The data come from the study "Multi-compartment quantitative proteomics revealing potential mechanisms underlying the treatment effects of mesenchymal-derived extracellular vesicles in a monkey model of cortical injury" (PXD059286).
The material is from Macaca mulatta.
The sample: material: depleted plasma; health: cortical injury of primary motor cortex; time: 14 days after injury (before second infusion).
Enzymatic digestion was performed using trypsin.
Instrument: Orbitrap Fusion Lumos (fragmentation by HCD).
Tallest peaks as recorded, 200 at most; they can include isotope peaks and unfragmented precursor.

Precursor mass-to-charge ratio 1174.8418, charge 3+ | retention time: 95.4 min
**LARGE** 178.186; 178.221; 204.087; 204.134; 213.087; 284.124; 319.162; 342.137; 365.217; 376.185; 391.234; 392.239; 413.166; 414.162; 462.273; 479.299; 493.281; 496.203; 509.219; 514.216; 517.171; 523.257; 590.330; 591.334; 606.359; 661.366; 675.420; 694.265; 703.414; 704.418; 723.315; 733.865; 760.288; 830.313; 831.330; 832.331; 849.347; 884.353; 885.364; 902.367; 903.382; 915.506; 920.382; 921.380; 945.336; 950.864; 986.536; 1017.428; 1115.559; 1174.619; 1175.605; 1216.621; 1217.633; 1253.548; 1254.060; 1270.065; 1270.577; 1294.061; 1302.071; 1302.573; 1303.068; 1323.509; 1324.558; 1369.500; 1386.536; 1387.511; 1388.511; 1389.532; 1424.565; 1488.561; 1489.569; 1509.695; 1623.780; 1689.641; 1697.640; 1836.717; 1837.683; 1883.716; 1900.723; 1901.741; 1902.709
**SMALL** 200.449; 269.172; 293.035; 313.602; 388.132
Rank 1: C[Carbamidomethyl]SGTEGSVAAPPPVAQLPDAETPSEEDC[Carbamidomethyl]M[Oxidation]FGN[Deamidated]GK [90%]
Modified residues: carbamidomethylation on C1, carbamidomethylation on C28, oxidation on M29 and deamidation on N32
Monoisotopic mass: 3521.4909 Da
Intensity explained: 68%
Cleavages seen: 13 of 33
From protein: Plasminogen (PLG, P12545)
Order not shown by the fragments: C1-A9, P12-Q16, P18-E21, P23-E26, C28-M29, G33-K34
Peak annotations: 204.134 y2, 213.087 internal PD, 284.124 internal PDA, 319.162 y3, 365.217 internal PPVA, 376.185 y4, 388.132 b4-18, 391.234 internal PPPV, 392.239 internal PPPV M+1, 413.166 internal PDAE, 462.273 internal PPPVA, 493.281 internal PPVAQ, 514.216 internal PDAET, 517.171 b5-18, 523.257 y5, 590.330 internal PPPVAQ, 591.334 internal PPPVAQ M+1, 606.359 internal PPVAQL, 694.265 y12^2+, 760.288 b8-18, 830.313 y7, 831.330 b9-18, 832.331 b9-18 M+1, 849.347 b9, 902.367 b10-18, 920.382 b10, 921.380 b10 M+1, 945.336 y8, 950.864 y17^2+, 1017.428 b11, 1253.548 y23^2+, 1254.060 y23^2+ M+1, 1270.065 y24-64^2+, 1270.577 y24-64^2+ M+1, 1302.071 y24^2+, 1302.573 y24^2+ M+1, 1303.068 y24^2+ M+2, 1323.509 y12-64, 1369.500 y12-18, 1387.511 y12, 1388.511 y12 M+1, 1424.565 y13-64, 1488.561 y13, 1489.569 y13 M+1, 1509.695 b16, 1836.717 y17-64, 1883.716 y17-17, 1900.723 y17, 1901.741 y17 M+1